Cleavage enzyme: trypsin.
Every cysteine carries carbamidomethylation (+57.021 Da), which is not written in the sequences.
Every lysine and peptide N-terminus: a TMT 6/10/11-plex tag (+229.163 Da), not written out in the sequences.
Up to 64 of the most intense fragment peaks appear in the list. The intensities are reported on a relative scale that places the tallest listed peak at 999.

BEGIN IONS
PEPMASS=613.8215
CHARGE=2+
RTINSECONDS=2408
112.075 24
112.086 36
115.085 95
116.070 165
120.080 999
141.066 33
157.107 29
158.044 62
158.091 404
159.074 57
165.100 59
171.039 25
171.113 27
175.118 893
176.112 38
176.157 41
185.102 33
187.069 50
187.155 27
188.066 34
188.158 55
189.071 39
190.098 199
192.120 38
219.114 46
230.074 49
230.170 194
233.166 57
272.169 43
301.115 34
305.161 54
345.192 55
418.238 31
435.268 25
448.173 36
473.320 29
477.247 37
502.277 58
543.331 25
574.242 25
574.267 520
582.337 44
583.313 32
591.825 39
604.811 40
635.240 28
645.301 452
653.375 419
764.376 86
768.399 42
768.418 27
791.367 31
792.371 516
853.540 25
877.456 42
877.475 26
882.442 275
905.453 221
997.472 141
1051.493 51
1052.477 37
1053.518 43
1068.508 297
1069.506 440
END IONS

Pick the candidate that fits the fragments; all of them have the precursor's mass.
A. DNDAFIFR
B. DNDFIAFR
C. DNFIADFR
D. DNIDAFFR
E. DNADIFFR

A: DNDAFIFR.

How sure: very strong
Peak assignments:
112.09,imm(R-NH3)
120.08,imm(F)
157.11,y1-H2O
158.09,y1-NH3
159.07,internal-DA-CO
175.12,y1
187.07,internal-DA
219.11,internal-AF
230.07,internal-ND
230.17,tag ion
301.12,internal-NDA
305.16,y2-NH3
345.19,b1
418.24,y3-NH3
435.27,y3
574.27,b3
582.34,y4
604.81,parent-H2O^2
645.30,b4
653.38,y5
764.38,a5
768.40,y6
792.37,b5
877.46,a6
882.44,y7
905.45,b6